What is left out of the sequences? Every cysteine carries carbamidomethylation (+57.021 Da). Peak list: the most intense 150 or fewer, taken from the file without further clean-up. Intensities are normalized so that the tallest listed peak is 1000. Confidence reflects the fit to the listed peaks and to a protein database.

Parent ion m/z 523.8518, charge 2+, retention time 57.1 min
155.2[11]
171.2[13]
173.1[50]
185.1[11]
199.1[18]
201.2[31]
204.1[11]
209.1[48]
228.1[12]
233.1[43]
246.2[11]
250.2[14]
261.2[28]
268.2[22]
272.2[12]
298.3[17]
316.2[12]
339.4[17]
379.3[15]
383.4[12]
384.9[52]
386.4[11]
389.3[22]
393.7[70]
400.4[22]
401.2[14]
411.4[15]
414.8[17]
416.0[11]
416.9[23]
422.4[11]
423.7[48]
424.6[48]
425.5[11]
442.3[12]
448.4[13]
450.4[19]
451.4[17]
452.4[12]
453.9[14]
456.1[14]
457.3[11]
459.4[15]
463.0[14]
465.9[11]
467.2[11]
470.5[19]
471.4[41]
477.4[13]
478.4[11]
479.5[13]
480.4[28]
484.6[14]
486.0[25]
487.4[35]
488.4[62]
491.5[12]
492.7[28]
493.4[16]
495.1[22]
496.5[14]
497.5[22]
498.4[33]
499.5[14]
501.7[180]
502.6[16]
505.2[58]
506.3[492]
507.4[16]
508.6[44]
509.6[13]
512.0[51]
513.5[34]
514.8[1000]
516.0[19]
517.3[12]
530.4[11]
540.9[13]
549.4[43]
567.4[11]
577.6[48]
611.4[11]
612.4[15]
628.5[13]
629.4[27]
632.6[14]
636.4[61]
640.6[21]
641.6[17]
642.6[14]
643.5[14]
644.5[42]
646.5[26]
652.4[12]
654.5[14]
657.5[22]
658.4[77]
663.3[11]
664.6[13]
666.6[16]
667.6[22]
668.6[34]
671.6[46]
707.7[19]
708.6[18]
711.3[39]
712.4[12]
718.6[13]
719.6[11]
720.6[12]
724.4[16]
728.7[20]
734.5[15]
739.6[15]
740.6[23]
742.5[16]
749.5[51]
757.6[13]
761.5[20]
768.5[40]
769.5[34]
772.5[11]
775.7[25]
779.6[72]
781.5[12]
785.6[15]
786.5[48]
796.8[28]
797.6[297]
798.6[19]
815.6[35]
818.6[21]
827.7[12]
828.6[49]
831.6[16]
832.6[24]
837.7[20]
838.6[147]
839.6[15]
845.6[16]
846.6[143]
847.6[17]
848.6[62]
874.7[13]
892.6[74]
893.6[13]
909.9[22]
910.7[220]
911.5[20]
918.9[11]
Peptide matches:
1) K(+8.01)IGYPVIIK(+8.01) (99%)
Mods: a heavy SILAC label on K1 and a heavy SILAC label on K9
Error: +1.9 ppm
Backbone bonds with an ion: 7 of 8
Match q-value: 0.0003
Peaks accounted for:
268.2  y2
480.4  y4
514.8  precursor-H2O++
549.4  b5-H2O
577.6  y5
740.6  y6
779.6  b7
797.6  y7
798.6  y7 13C
892.6  b8
893.6  b8 13C
910.7  y8

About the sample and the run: Sample species: Staphylococcus aureus subsp. aureus str. Newman. Protein digestion was performed with trypsin. Ion dissociation was performed by CID. The fragment scans are low resolution (about ±0.5 m/z).